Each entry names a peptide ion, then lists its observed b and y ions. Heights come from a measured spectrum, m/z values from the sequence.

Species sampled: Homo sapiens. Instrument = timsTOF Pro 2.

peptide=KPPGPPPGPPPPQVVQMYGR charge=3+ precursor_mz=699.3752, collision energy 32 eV
peak 377.189 244 y6²⁺
peak 380.229 81 b4
peak 395.204 90 y3
peak 413.235 217 b9²⁺
peak 461.761 183 b10²⁺
peak 510.287 157 b11²⁺
peak 526.244 264 y4
peak 558.814 282 b12²⁺
peak 587.805 362 y10²⁺
peak 622.843 262 b13²⁺
peak 636.332 141 y11²⁺
peak 654.303 375 y5
peak 671.388 24 b7
peak 672.377 101 b14²⁺
peak 684.858 286 y12²⁺
peak 713.369 98 y13²⁺
peak 728.409 239 b8
peak 753.371 177 y6
peak 761.895 76 y14²⁺
peak 825.462 172 b9
peak 852.440 125 y7
peak 858.948 373 y16²⁺
peak 922.515 148 b10
peak 935.985 999 y18²⁺
peak 984.512 89 y19²⁺
peak 1077.551 96 y9
peak 1116.620 16 b12
peak 1174.604 194 y10
peak 1271.656 100 y11
peak 1368.709 36 y12

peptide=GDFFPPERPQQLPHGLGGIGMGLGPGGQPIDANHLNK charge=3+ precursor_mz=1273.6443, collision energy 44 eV
peak 467.193 846 b4
peak 625.342 467 y5
peak 696.379 613 y6
peak 811.406 401 y7
peak 852.418 591 b15²⁺
peak 888.447 999 y18²⁺
peak 1021.543 678 y9

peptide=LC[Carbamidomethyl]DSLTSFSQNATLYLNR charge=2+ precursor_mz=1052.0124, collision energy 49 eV
peak 274.122 759 b2
peak 289.162 999 y2
peak 389.149 899 b3
peak 402.246 50 y3
peak 476.181 893 b4
peak 565.309 910 y4
peak 589.265 631 b5
peak 678.393 748 y5
peak 690.313 536 b6
peak 777.345 486 b7
peak 779.441 514 y6
peak 850.478 664 y7
peak 924.413 340 b8
peak 964.521 491 y8
peak 1092.580 491 y9
peak 1179.612 391 y10
peak 1324.584 352 b12
peak 1413.712 558 y12

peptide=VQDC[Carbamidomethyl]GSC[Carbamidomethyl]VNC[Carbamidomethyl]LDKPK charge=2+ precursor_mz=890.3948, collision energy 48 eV
peak 228.134 264 b2
peak 244.166 485 y2
peak 343.161 727 b3
peak 372.261 999 y3
peak 487.287 136 y4
peak 503.192 778 b4
peak 600.372 553 y5
peak 760.402 391 y6
peak 807.276 459 b7
peak 874.445 570 y7
peak 906.344 208 b8
peak 973.514 446 y8
peak 1020.387 417 b9
peak 1133.544 208 y9
peak 1220.576 298 y10
peak 1277.598 272 y11
peak 1437.628 310 y12
peak 1552.655 578 y13

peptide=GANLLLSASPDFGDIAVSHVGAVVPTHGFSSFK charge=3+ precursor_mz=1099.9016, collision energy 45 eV
peak 356.193 880 b4
peak 469.277 384 b5
peak 582.361 999 b6
peak 615.314 522 y5
peak 669.393 437 b7
peak 672.335 681 y6
peak 740.430 668 b8
peak 785.412 344 y15²⁺
peak 827.462 609 b9
peak 910.442 536 y8
peak 970.523 609 y19²⁺
peak 1007.495 423 y9
peak 1028.036 443 y20²⁺
peak 1205.631 284 y11
peak 1236.121 913 y24²⁺
peak 1279.637 503 y25²⁺
peak 1315.156 840 y26²⁺
peak 1333.690 596 y13
peak 1358.672 834 y27²⁺
peak 1415.214 258 y28²⁺
peak 1415.730 734 b29²⁺
peak 1656.849 271 y16

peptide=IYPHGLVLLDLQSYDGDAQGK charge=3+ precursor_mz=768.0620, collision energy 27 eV
peak 277.155 300 b2
peak 332.193 533 y3
peak 403.230 264 y4
peak 447.266 372 b8²⁺
peak 503.808 461 b9²⁺
peak 518.257 214 y5
peak 534.733 108 y10²⁺
peak 561.321 360 b10²⁺
peak 575.278 788 y6
peak 591.275 528 y11²⁺
peak 617.863 629 b11²⁺
peak 648.789 315 y12²⁺
peak 681.372 178 b6
peak 681.893 771 b12²⁺
peak 690.305 523 y7
peak 705.331 320 y13²⁺
peak 725.409 684 b13²⁺
peak 761.873 384 y14²⁺
peak 780.440 247 b7
peak 806.940 459 b14²⁺
peak 811.407 365 y15²⁺
peak 853.369 694 y8
peak 864.454 459 b15²⁺
peak 893.524 233 b8
peak 940.401 999 y9
peak 950.478 303 b17²⁺
peak 985.997 264 b18²⁺
peak 1006.608 262 b9
peak 1013.516 221 y19²⁺
peak 1050.026 514 b19²⁺
peak 1068.459 495 y10
peak 1078.537 454 b20²⁺
peak 1121.635 303 b10
peak 1234.719 183 b11
peak 1296.570 178 y12

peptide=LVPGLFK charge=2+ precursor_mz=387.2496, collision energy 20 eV
peak 213.160 15 b2
peak 294.181 62 y2
peak 367.234 60 b4
peak 480.318 76 b5
peak 561.340 999 y5
peak 627.386 29 b6
peak 660.408 587 y6

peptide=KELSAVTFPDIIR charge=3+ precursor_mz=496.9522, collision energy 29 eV
peak 307.187 638 y5²⁺
peak 365.211 423 b7²⁺
peak 371.229 354 b3
peak 401.287 405 y3
peak 458.261 430 b4
peak 516.298 332 y9²⁺
peak 516.314 365 y4
peak 529.298 412 b5
peak 613.367 999 y5
peak 628.366 284 b6
peak 729.414 449 b7
peak 760.435 266 y6
peak 861.483 324 y7
peak 876.483 157 b8